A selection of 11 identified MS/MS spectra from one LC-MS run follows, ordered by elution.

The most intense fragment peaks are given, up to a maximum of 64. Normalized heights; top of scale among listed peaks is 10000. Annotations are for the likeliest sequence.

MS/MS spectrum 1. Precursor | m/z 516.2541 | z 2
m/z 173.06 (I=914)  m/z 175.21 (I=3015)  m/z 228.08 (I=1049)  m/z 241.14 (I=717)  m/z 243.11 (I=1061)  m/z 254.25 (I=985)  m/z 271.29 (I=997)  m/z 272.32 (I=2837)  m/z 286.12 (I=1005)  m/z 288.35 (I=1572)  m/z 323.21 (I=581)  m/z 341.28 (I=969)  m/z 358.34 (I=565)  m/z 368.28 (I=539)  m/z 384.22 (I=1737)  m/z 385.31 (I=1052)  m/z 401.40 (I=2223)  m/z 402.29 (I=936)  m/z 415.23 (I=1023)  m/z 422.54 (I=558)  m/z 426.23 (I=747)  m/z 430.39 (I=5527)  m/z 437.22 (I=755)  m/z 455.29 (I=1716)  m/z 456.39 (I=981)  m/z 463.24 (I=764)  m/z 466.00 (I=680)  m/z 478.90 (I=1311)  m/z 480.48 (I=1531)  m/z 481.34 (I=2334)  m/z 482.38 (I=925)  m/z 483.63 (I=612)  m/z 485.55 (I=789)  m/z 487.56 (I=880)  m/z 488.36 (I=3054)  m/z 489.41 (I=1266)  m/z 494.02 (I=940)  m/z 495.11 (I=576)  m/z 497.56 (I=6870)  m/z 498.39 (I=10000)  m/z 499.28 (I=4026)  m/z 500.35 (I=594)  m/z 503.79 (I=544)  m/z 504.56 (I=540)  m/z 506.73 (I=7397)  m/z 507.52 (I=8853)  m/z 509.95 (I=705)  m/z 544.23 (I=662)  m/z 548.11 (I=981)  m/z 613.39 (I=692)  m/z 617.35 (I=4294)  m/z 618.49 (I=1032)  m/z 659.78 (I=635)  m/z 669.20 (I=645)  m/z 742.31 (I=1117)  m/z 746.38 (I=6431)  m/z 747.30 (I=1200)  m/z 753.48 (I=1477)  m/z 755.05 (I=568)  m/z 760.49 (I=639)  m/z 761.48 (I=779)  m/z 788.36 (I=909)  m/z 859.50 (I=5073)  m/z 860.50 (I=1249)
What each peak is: y1+ +R 175.21; y2+ +P 272.32; y3+ +E 401.40; y4+ +S 488.36; y5+ +E 617.35; y6+ +E 746.38; y7+ +L 859.50; y7++ 430.39; y8++ +A 466.00; b2+ +TA 173.06; b3+ +L 286.12; b4+ +E 415.23; b5+ +E 544.23; b7+ +SE 760.49; y2-H2O+ 254.25; y3-NH3+ 384.22; b6-H2O+ 613.39; b7-H2O+ 742.31; p-H2O++ 507.52; y4+ M+1 489.41; y5+ M+1 618.49; y6+ M+1 747.30; y7+ M+1 860.50
Top candidate: TALEESEPR [0.99]
Molecular formula: C42H70N12O18; Precursor mass error: +0.5 ppm; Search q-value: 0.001; Precursor neutral mass: 1030.494 Da

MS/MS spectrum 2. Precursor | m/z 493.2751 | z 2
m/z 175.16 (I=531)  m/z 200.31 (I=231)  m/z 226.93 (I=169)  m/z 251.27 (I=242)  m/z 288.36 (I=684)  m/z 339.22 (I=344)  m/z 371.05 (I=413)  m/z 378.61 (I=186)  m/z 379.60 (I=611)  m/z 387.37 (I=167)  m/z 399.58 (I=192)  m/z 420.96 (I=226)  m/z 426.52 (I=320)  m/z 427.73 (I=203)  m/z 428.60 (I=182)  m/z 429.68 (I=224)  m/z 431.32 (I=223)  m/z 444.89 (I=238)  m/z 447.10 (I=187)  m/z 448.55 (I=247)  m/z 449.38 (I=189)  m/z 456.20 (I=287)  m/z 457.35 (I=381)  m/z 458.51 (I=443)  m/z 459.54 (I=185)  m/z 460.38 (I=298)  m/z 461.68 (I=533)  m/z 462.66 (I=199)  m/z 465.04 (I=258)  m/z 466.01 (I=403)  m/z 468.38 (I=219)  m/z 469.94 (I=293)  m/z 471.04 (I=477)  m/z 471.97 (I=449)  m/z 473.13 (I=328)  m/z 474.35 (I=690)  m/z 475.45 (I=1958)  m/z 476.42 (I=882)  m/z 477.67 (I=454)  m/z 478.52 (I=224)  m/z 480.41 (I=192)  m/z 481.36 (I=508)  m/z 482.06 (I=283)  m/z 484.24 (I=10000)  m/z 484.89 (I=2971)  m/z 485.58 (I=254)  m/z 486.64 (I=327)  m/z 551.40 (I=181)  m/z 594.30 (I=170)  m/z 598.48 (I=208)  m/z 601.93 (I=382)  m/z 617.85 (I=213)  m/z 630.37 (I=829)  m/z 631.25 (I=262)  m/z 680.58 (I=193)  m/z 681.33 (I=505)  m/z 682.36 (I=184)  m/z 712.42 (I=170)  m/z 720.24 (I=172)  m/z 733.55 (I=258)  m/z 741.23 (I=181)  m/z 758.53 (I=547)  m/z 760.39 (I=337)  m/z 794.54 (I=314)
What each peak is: y1+ +R 175.16; y2+ +L 288.36; y5+ +ENV 630.37; y6+ +Q 758.53; b3-NH3+ 339.22; b6-NH3+ 681.33; a2+ 200.31; p-H2O++ 484.24; y5+ M+1 631.25; b6-NH3+ M+1 682.36
Top candidate: QVQENVLR [0.99]
Molecular formula: C41H72N14O14; Precursor mass error: +0.4 ppm; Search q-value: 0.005; Precursor neutral mass: 984.536 Da

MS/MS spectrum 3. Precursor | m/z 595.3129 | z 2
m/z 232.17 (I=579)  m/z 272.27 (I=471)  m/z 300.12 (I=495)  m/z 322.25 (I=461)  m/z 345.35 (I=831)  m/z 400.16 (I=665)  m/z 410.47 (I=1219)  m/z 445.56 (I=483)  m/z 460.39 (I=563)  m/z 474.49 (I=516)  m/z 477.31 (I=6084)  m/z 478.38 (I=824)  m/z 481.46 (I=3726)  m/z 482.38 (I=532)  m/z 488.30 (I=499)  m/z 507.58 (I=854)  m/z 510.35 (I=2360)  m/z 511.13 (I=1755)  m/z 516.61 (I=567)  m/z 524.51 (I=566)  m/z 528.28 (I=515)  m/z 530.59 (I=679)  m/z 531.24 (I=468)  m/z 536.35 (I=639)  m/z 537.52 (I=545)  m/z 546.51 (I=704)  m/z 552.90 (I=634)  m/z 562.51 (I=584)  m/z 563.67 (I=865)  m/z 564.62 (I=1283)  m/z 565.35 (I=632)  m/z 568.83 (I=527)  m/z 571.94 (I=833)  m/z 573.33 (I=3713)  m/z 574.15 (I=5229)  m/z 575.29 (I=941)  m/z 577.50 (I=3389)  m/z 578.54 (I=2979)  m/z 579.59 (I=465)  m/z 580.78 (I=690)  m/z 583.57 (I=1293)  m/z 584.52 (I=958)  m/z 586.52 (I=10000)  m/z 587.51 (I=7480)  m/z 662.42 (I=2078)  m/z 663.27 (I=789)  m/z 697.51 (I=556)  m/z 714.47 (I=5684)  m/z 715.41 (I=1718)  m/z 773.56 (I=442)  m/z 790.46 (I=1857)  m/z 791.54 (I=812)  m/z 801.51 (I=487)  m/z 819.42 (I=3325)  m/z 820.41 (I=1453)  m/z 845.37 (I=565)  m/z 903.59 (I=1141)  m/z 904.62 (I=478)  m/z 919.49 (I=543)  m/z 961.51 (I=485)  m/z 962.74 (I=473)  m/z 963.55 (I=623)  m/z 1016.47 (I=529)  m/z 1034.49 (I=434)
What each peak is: y2+ +GR 232.17; y3+ +L 345.35; y4+ +E 474.49; y6+ +ST 662.42; y7+ +Q 790.46; y8+ +I 903.59; b4+ 400.16; b5+ +Q 528.28; b8+ +STE 845.37; b5-H2O+ 510.35; p-H2O++ 586.52; y6+ M+1 663.27; y7+ M+1 791.54; y8+ M+1 904.62
Top candidate: TGQIQSTELGR [0.99]
Molecular formula: C48H84N16O19; Precursor mass error: +1.2 ppm; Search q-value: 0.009; Precursor neutral mass: 1188.611 Da

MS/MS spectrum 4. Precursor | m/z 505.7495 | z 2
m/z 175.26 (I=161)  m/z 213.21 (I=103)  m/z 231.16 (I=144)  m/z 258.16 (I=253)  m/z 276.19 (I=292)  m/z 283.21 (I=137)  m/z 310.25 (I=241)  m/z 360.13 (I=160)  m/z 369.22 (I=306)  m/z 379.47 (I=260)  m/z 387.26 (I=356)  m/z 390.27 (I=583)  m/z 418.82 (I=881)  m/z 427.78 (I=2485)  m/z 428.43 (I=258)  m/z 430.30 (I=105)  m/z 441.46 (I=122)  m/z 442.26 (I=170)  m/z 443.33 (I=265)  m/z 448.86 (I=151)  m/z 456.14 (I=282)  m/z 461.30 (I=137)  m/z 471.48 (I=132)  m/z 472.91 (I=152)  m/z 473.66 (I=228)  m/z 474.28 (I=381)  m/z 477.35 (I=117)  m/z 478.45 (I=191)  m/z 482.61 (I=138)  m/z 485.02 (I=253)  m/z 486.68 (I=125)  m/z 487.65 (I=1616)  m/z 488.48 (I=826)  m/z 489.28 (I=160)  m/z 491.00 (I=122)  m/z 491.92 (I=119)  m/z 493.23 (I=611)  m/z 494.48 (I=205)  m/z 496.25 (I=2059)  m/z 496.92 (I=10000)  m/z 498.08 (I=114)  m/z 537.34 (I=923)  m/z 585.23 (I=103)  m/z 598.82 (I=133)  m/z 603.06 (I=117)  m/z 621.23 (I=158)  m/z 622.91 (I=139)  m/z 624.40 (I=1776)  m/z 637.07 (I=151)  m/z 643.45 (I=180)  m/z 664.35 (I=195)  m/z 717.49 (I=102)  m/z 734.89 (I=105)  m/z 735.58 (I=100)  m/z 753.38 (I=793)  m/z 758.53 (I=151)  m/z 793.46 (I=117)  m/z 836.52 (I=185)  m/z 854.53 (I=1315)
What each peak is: y2+ +TR 276.19; y3+ +N 390.27; y4+ +F 537.34; y5+ +S 624.40; y6+ +E 753.38; y7+ +T 854.53; y7++ 427.78; b3+ +GVT 258.16; b4+ +E 387.26; b5+ +S 474.28; y7-H2O++ 418.82; b4-H2O+ 369.22; b5-H2O+ 456.14; p-H2O++ 496.92
Top candidate: GVTESFNTR [0.99]
Molecular formula: C42H67N13O16; Precursor mass error: +1.6 ppm; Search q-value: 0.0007; Taxon: Magallana gigas; Precursor neutral mass: 1009.484 Da

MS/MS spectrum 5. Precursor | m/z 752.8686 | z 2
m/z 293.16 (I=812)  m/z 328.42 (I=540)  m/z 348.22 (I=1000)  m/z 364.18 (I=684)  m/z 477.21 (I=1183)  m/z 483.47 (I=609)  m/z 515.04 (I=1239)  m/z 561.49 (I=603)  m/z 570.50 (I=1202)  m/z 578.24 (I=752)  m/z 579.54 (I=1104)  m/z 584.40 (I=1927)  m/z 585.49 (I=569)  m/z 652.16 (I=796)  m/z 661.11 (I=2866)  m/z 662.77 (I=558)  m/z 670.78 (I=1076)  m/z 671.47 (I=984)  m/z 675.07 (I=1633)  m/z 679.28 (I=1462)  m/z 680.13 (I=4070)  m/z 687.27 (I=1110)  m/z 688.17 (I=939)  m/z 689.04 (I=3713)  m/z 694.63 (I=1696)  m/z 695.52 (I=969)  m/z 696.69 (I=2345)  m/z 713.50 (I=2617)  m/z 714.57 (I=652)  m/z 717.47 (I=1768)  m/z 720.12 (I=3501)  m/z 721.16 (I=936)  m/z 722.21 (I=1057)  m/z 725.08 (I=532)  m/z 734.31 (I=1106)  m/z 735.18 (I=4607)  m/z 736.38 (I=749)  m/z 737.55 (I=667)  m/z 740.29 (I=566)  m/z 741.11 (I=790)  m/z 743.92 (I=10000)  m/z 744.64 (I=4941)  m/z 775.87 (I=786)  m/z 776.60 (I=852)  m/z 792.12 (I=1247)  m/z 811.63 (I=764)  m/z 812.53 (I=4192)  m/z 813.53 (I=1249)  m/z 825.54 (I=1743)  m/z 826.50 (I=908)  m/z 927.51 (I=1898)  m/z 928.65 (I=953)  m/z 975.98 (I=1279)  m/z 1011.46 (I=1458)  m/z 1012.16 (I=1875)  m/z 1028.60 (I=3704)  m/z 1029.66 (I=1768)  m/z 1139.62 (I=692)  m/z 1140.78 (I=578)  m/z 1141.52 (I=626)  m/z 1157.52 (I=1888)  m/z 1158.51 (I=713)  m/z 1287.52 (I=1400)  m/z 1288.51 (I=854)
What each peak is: y4+ 483.47; y5+ +T 584.40; y6+ +E 713.50; y7+ +V 812.53; y8+ +D 927.51; y9+ +T 1028.60; y9++ 515.04; y10+ +E 1157.52; y10++ 579.54; y11++ +Y 661.11; y12++ +A 696.69; b3+ +[Acetyl]-AAY 348.22; b4+ +E 477.21; b5+ +T 578.24; b11+ 1287.52; b12++ +A 680.13; y3-H2O+ 328.42; y10-H2O+ 1139.62; y10-H2O++ 570.50; b10-H2O+ 1141.52; p-H2O++ 743.92; y5+ M+1 585.49; y6+ M+1 714.57; y7+ M+1 813.53; y8+ M+1 928.65; y9+ M+1 1029.66; y10-H2O+ M+1 1140.78; y10+ M+1 1158.51; b11+ M+1 1288.51
Top candidate: [Acetyl]-AAYETDVETHKAK [0.99]
Molecular formula: C65H101N17O24; Precursor mass error: +1.4 ppm; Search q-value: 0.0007; Precursor neutral mass: 1503.723 Da

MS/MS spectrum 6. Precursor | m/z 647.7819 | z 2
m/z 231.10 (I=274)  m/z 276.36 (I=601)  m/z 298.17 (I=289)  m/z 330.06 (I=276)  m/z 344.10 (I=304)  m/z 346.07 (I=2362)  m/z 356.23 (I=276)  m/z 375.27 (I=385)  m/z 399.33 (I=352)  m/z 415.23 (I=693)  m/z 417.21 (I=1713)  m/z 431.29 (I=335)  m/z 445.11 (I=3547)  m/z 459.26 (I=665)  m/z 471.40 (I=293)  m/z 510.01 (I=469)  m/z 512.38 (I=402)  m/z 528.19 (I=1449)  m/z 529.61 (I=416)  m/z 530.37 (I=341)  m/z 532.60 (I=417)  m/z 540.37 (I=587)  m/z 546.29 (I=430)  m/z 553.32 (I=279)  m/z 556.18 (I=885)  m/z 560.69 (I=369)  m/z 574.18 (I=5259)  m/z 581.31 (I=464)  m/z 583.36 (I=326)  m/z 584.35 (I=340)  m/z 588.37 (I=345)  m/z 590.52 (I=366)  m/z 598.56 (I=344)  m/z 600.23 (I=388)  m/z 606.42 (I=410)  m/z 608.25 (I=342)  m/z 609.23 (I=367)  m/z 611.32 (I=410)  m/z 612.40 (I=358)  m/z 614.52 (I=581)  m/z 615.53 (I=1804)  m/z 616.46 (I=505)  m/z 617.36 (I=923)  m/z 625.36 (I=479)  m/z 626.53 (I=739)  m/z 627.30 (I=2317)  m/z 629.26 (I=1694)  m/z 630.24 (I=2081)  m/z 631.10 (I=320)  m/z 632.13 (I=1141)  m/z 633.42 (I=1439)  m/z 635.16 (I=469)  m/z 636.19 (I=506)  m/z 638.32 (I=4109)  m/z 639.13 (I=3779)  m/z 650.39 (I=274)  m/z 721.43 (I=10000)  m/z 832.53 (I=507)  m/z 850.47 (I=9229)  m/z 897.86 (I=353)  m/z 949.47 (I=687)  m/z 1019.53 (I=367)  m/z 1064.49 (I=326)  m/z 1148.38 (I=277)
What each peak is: y4+ 553.32; y5+ +P 650.39; y6+ +A 721.43; y7+ +E 850.47; y8+ +V 949.47; y9+ +D 1064.49; b2+ +DD 231.10; b3+ +D 346.07; b4+ +V 445.11; b5+ +E 574.18; b9+ 1019.53; b5-H2O+ 556.18; b6-H2O+ 627.30; p-H2O++ 638.32
Top candidate: DDDVEAPYNTR [0.99]
Molecular formula: C53H79N15O23; Precursor mass error: +1.5 ppm; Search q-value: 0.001; Precursor neutral mass: 1293.549 Da

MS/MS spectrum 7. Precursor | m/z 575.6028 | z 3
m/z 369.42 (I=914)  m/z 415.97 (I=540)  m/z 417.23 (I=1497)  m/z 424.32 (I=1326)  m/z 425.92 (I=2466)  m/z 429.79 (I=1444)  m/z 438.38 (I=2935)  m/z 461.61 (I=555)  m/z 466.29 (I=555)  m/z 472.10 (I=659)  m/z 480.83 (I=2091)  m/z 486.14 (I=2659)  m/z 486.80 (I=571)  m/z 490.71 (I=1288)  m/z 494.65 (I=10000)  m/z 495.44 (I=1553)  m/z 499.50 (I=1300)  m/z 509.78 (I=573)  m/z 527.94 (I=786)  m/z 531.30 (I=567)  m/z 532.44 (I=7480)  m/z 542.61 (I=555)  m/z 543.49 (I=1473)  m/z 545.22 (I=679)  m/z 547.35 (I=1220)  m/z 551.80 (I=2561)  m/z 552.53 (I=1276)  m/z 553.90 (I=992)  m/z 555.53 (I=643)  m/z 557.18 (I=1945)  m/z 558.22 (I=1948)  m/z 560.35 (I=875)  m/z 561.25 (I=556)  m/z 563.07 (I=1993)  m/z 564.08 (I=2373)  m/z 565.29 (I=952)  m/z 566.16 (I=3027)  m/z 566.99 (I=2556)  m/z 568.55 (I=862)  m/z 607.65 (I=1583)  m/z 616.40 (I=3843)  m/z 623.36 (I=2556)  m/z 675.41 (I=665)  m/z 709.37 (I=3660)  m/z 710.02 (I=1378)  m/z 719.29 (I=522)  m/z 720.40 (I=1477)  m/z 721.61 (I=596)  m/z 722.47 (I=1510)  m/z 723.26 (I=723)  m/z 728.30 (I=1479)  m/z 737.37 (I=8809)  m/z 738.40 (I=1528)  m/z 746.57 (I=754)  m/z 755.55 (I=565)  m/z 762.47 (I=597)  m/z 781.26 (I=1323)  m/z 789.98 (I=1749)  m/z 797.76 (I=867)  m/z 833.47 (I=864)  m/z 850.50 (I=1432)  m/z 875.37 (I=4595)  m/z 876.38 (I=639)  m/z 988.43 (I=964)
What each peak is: y5+ 623.36; y6+ +N 737.37; y6++ 369.42; y7+ +I 850.50; y7++ 425.92; b6+ 728.30; b7+ +F 875.37; b7++ 438.38; b8+ +I 988.43; b8++ 494.65; b9++ +N 551.80; b10++ +E 616.40; b12++ +PY 746.57; b13++ +S 789.98; y6-H2O+ 719.29; y7-NH3+ 833.47; y8++ or y12+++ 499.50; y6+ M+1 738.40; b7+ M+1 876.38
Top candidate: NDHTPYFINEPYSK [0.99]
Molecular formula: C79H109N19O25; Precursor mass error: +1.4 ppm; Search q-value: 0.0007; Precursor neutral mass: 1723.787 Da

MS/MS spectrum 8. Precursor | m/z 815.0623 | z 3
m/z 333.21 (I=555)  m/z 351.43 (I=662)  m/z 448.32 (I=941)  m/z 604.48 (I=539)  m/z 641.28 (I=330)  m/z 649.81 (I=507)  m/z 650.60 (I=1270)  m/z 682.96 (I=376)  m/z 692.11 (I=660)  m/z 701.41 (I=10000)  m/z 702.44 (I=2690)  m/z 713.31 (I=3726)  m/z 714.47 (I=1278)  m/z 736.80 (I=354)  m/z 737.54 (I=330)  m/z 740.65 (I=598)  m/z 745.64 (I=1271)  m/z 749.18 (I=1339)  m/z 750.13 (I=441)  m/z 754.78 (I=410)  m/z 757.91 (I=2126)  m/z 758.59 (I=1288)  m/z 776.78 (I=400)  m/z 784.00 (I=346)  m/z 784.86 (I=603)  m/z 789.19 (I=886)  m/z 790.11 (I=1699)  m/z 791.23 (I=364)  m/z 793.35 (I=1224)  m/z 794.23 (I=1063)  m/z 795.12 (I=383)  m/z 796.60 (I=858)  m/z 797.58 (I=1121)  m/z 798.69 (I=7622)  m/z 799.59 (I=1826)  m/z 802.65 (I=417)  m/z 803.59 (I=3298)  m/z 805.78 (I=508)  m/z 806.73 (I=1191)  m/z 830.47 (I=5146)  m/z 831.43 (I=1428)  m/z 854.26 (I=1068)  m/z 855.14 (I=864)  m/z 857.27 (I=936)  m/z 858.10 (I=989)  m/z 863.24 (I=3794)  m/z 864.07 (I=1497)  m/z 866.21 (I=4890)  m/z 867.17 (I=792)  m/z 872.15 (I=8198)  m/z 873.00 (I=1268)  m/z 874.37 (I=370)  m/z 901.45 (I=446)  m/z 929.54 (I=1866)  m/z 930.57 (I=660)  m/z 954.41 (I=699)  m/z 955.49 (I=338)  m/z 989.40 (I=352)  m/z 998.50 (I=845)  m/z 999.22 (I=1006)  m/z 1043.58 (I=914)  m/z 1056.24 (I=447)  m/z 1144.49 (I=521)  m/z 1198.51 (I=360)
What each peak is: y3+ +ASR 333.21; y4+ +D 448.32; y6+ +GV 604.48; y7+ +P 701.41; y7++ 351.43; y8+ +E 830.47; y9+ +V 929.54; y10+ +N 1043.58; y11+ +T 1144.49; y14++ +PFT 745.64; y15++ +S 789.19; y17++ +PG 866.21; b6+ 713.31; b9+ +PGS 954.41; b11+ +PF 1198.51; b12++ +T 650.60; b14++ +TN 757.91; b16++ +VE 872.15; b19++ +PGV 998.50; b20++ +D 1056.24; b7-NH3+ 793.35; b14-H2O++ 749.18; b15-H2O++ 798.69; b16-H2O++ 863.24; y7+ M+1 702.44; b6+ M+1 714.47; y8+ M+1 831.43; y9+ M+1 930.57; b9+ M+1 955.49
Top candidate: YANQHVPGSPFTTNVEPGVDASR [0.99]
Molecular formula: C106H159N31O36; Precursor mass error: +3.5 ppm; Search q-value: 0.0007; Taxon: Magallana gigas; Precursor neutral mass: 2442.165 Da

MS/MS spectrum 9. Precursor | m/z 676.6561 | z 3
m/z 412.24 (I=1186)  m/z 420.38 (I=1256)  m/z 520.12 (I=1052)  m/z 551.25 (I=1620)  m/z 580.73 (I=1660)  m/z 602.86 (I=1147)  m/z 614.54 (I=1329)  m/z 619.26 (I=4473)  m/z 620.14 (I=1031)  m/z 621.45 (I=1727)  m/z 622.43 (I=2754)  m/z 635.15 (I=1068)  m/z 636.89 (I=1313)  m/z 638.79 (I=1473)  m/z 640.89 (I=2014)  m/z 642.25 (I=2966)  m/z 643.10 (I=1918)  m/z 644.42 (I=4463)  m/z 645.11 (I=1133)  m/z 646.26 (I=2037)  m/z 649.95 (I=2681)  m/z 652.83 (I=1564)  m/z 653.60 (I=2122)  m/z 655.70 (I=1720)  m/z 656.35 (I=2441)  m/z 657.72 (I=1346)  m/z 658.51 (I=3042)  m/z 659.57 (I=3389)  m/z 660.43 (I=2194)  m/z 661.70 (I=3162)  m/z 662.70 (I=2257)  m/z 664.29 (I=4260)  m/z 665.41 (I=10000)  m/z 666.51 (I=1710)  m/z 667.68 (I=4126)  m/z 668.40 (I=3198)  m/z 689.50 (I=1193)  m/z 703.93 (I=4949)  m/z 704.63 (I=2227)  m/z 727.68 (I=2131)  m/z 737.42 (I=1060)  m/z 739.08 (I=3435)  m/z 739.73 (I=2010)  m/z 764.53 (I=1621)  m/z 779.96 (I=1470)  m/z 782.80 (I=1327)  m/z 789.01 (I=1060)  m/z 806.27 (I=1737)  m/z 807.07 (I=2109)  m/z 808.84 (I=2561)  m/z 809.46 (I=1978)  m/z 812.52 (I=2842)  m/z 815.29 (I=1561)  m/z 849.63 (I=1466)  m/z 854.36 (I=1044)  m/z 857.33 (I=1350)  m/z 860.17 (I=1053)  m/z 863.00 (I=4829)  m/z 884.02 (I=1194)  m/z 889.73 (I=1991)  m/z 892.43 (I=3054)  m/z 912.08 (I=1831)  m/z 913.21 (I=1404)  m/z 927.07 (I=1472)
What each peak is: y4+ 420.38; y5+ +M 551.25; y6+ +A 622.43; y7+ +D 737.42; y12++ 642.25; y15++ +YIG 808.84; b4+ 412.24; b13++ 703.93
Top candidate: NLLAYIGPGDNYDAMSSAR [0.90]
Molecular formula: C87H134N24O30S; Precursor mass error: +2.3 ppm; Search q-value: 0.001; Taxon: Magallana gigas; Precursor neutral mass: 2026.946 Da

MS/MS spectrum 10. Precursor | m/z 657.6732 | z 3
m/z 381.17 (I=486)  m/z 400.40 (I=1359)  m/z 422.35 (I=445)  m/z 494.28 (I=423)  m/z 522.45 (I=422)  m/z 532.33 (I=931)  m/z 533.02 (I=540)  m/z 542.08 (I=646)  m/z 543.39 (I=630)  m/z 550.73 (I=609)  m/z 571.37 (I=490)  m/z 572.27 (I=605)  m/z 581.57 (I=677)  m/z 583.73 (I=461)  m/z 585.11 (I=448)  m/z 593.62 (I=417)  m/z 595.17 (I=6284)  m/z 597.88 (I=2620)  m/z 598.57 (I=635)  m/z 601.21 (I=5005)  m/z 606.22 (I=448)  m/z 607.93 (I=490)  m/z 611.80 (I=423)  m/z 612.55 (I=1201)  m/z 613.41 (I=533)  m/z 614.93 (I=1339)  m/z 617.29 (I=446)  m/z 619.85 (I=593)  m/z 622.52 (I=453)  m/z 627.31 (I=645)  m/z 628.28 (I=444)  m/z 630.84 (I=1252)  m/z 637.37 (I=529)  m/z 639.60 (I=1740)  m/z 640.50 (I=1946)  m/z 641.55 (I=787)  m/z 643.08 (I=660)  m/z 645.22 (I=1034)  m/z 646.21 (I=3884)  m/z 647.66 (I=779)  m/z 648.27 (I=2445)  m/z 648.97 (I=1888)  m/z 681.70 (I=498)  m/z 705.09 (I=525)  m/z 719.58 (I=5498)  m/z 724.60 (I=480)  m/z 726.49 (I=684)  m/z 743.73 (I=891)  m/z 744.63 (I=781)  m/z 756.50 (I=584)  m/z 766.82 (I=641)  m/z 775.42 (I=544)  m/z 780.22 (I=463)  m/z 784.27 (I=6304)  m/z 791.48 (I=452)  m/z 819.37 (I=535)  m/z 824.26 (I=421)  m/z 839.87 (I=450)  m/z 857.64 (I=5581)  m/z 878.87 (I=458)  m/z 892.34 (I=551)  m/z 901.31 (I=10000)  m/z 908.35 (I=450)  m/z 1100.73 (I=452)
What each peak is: y3+ +PRK 400.40; y5+ +PD 612.55; y9++ 532.33; y10++ +M 597.88; y12++ +NE 719.58; y13++ +E 784.27; y14++ +F 857.64; y15++ +S 901.31; y15+++ 601.21; b6+ 648.27; b8+ +EM 908.35; b11-H2O++ 614.93; y5+ M+1 613.41
Top candidate: GLSFENEMPQLIPDPRK [0.99]
Molecular formula: C87H139N23O27S; Precursor mass error: +2.3 ppm; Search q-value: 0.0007; Taxon: Magallana gigas; Precursor neutral mass: 1969.998 Da

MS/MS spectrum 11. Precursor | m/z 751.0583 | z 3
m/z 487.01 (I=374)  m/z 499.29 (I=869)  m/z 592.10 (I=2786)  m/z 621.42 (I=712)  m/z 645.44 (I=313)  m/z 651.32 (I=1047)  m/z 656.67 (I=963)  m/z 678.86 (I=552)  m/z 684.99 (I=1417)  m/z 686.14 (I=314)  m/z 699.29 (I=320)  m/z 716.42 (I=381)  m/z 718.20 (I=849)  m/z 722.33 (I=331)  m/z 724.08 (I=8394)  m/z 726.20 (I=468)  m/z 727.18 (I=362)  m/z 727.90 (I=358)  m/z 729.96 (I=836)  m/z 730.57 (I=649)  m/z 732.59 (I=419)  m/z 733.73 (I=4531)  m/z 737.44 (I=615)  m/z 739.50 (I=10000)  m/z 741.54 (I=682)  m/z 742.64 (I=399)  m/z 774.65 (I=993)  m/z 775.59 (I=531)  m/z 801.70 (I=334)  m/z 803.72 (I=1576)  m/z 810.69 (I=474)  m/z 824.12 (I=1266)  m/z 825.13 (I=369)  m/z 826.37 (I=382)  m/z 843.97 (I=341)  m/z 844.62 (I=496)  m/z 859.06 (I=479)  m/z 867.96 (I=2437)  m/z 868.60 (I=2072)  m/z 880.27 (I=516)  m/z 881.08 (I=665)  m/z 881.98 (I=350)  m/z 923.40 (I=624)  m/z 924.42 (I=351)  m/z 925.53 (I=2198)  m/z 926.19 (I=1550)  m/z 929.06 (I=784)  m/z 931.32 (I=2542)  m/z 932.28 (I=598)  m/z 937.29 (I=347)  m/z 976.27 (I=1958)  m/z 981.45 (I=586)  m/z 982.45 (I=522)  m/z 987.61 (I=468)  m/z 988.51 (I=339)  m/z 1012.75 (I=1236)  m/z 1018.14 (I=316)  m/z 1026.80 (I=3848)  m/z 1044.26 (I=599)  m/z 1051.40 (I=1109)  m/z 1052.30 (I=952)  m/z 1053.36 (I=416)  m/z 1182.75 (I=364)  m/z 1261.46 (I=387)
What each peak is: y6+ 716.42; y7+ +Q 844.62; y10+ +PLK 1182.75; y10++ 592.10; y11++ +E 656.67; y12++ +F 729.96; y13++ +M[Oxidation] 803.72; y14++ +E 867.96; y15++ +D 925.53; y16++ +T 976.27; y16+++ 651.32; y17++ +T 1026.80; y17+++ 684.99; b5-H2O+ 499.29; b9-H2O+ 1051.40; b16-H2O++ or b16-NH3++ 931.32
Top candidate: QATTDEM[Oxidation]FEPLKQTIELLK [0.99]
Molecular formula: C99H163N23O34S; Precursor mass error: +3.4 ppm; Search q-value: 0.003; Precursor neutral mass: 2250.153 Da

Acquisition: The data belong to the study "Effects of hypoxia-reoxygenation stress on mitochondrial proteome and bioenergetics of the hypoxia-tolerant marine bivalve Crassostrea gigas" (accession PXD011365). The origin of the sample is Magallana gigas. Experimental condition: material: gill mitochondria. Protease for the digest: trypsin. Ions fragmented via CID. Fragments were measured at unit resolution, so match them within 0.5 m/z.